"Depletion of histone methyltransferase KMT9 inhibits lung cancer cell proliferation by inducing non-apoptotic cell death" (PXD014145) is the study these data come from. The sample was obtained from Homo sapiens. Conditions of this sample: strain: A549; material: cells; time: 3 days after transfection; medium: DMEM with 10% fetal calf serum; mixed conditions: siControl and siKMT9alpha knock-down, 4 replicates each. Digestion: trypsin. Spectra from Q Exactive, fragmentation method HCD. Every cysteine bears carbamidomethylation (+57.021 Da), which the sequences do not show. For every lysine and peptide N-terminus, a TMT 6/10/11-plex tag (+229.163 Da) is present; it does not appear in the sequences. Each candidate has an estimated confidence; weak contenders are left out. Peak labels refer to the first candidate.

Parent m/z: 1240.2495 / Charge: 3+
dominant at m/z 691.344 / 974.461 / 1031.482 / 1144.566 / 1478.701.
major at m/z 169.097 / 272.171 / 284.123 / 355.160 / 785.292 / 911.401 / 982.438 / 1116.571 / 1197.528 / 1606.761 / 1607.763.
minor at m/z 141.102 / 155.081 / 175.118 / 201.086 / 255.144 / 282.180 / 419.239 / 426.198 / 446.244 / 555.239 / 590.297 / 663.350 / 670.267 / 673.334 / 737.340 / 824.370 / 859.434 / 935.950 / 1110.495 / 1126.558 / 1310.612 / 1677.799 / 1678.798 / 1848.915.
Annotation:
141.102 → internal PA-CO
155.081 → internal PG
169.097 → internal PA
175.118 → y1
201.086 → internal EA
255.144 → y2-NH3
272.171 → y2
282.180 → internal PAL
284.123 → internal PAD
355.160 → internal PGEA
419.239 → y3
426.198 → internal PGEAA
446.244 → b2
555.239 → internal PGEAAE
590.297 → b4
663.350 → a5
673.334 → b5-H2O
691.344 → b5
737.340 → y6
824.370 → y7
859.434 → b7
911.401 → y8
974.461 → b8
982.438 → y9
1031.482 → b9
1110.495 → y10
1116.571 → a10
1126.558 → b10-H2O
1144.566 → b10
1197.528 → y11
1310.612 → y12
1478.701 → y14
1606.761 → y16
1607.763 → y16 M+1
1677.799 → y17
1678.798 → y17 M+1
Peptide candidates:
#1 SEGSTPADGLPGEAAEDDLAGAPALSQASSGTCFPR, confident, 99%
Modified residues: only the fixed ones; Theoretical neutral mass: 3717.7267 Da; Protein match: SURP and G-patch domain-containing protein 2 (SUGP2, Q8IX01); Protein positions: 915-950